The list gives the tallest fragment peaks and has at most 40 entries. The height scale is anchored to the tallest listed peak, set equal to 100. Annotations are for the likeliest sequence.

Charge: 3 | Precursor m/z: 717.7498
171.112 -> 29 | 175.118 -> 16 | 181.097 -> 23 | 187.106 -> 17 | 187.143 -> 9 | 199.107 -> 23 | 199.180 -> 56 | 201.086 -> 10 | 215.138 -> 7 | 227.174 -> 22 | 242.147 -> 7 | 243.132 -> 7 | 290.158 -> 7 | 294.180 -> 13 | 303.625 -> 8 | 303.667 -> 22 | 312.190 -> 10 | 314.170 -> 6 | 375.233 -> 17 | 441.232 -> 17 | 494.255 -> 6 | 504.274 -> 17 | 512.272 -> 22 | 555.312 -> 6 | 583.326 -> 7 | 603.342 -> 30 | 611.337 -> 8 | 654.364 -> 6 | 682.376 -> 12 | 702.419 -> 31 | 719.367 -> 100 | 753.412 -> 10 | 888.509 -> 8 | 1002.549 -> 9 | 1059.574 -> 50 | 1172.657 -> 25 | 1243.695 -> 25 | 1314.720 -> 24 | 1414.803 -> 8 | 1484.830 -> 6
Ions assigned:
  171.112 int(AV)
  175.118 y1
  181.097 int(PT-H2O)
  187.143 int(TL-CO)
  199.107 int(PT)
  199.180 a2
  201.086 int(EA)
  215.138 int(TL)
  227.174 b2
  242.147 int(AVA)
  243.132 int(LE)
  294.180 int(LPT-H2O)
  312.190 int(LPT)
  314.170 int(LEA)
  375.233 y3
  441.232 int(PTLE)
  504.274 y4
  512.272 int(PTLEA)
  603.342 y5
  611.337 int(PTLEAV)
  888.509 y7
  1002.549 y8
  1059.574 y9
  1172.657 y10
  1243.695 y11
  1314.720 y12
  1484.830 y14
Ranking:
#1 ILPTLEAVAALGNK(cm)VVESLR, 0.75
Measured neutral mass: 2150.228 Da

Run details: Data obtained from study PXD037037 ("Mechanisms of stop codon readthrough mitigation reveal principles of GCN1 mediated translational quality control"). Species in the dataset: Caenorhabditis elegans and Homo sapiens. Digested with trypsin. Data were collected with HCD fragmentation on Q Exactive HF.